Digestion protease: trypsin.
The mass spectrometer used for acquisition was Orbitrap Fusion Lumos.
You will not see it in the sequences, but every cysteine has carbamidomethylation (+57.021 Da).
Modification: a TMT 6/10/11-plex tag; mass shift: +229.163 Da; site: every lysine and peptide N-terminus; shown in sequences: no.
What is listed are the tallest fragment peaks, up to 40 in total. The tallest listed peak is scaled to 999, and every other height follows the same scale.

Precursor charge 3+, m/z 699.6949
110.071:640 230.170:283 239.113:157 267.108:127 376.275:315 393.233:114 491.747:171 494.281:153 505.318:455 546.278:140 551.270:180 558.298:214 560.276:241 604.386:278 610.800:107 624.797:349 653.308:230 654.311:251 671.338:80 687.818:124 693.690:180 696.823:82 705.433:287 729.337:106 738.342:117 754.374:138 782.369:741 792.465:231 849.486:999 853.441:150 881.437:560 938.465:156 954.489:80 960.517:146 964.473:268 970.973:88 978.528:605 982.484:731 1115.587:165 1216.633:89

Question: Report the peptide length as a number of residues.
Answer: It has 14 residues.

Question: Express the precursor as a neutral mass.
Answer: Result 2096.063 Da; calc: (m/z − 1.00728) × 3.

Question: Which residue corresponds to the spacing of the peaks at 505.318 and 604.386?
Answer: Observed difference: 99.068. Matching residue: valine (V). Residue mass: 99.068.

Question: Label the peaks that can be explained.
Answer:
* 849.486 = y6
* 782.369 = b4
* 982.484 = b6
* 110.071 = immonium H
* 978.528 = y7
* 881.437 = b5
* 505.318 = y2
* 624.797 = b8(2+)
* 376.275 = y1
* 705.433 = y4
* 230.170 = whole tag
* 604.386 = y3
* 964.473 = b6-H2O
* 654.311 = b3
* 560.276 = b7(2+)
* 792.465 = y5
* 653.308 = b9(2+)
* 558.298 = y8(2+)
* 551.270 = b7-H2O(2+)
* 693.690 = precursor-H2O(3+)
* 1115.587 = y8
* 239.113 = int. TH
* 494.281 = b2
* 853.441 = a5
* 960.517 = y7-H2O
* 754.374 = a4
* 267.108 = int. HE
* 687.818 = b10-H2O(2+)
* 738.342 = b11-H2O(2+)
* 393.233 = b1
* 1216.633 = y9
* 696.823 = b10(2+)
* 954.489 = a6

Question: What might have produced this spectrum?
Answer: YTCQVTHEGSTVEK
Conf.: very high, 99%

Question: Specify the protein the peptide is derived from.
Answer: IgG lambda chain constant region (A0A291NH33), residues 50 to 63; it is shared, with other genes numbering 1.

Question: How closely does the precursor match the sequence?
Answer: Error in ppm: +0.7 (calculated m/z 699.6944).